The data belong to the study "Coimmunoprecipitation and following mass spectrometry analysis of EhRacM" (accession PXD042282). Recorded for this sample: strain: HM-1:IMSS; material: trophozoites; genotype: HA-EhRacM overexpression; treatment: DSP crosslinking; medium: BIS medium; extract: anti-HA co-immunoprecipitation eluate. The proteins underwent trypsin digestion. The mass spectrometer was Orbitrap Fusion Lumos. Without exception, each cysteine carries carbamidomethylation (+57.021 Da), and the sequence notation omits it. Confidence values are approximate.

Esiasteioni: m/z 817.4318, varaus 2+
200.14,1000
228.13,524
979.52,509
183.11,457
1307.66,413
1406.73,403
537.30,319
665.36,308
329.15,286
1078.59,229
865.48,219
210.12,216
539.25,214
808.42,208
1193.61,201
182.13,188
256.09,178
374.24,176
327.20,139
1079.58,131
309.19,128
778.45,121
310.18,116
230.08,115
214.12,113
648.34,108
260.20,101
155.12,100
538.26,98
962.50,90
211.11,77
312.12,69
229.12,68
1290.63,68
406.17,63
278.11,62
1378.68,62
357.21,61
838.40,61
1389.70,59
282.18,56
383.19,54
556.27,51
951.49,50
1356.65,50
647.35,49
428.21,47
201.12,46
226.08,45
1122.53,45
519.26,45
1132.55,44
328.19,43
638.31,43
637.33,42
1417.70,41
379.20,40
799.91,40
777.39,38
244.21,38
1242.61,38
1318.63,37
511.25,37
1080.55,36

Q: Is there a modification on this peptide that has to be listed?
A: Modifications to report: none.

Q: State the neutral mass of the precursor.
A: 1632.849 Da; that is (m/z − 1.00728) times 2.

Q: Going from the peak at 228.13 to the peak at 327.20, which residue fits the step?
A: gap=99.07; residue=valine (V); residue mass=99.07

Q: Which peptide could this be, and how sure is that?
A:
1. QVVNDVNSIQYNIK [0.99]

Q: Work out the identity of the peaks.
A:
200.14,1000 a2
228.13,524 b2
979.52,509 y8
183.11,457 internal-SI-H2O
1307.66,413 y11
1406.73,403 y12
537.30,319 y4
665.36,308 y5
329.15,286 internal-VND
1078.59,229 y9
865.48,219 y7
210.12,216 b2-H2O
539.25,214 b5-NH3
808.42,208 prec-H2O++
1193.61,201 y10
182.13,188 none
256.09,178 none
374.24,176 y3
327.20,139 b3
1079.58,131 none
309.19,128 b3-H2O
778.45,121 y6
310.18,116 b3-NH3
230.08,115 internal-ND
214.12,113 internal-VN
648.34,108 y5-NH3
260.20,101 y2
155.12,100 none
538.26,98 b5-H2O
962.50,90 y8-NH3
211.11,77 b2-NH3
312.12,69 none
229.12,68 none
1290.63,68 y11-NH3
406.17,63 internal-QYN
278.11,62 internal-YN
1378.68,62 none
357.21,61 y3-NH3
838.40,61 b8-H2O
1389.70,59 y12-NH3
282.18,56 none
383.19,54 none
556.27,51 b5
951.49,50 b9-H2O
1356.65,50 b12-H2O
647.35,49 none
428.21,47 internal-VVND
201.12,46 internal-SI
226.08,45 none
1122.53,45 none
519.26,45 internal-IQYN
1132.55,44 none
328.19,43 none
638.31,43 b6-NH3
637.33,42 b6-H2O
1417.70,41 none
379.20,40 none
799.91,40 none
777.39,38 none
244.21,38 none
1242.61,38 b11-H2O
1318.63,37 none
511.25,37 none
1080.55,36 none

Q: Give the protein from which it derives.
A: UDP-glucose:glycoprotein glucosyltransferase, putative (EHI_015280, C4M0W6), residues 744 to 757.

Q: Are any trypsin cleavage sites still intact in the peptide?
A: None were missed.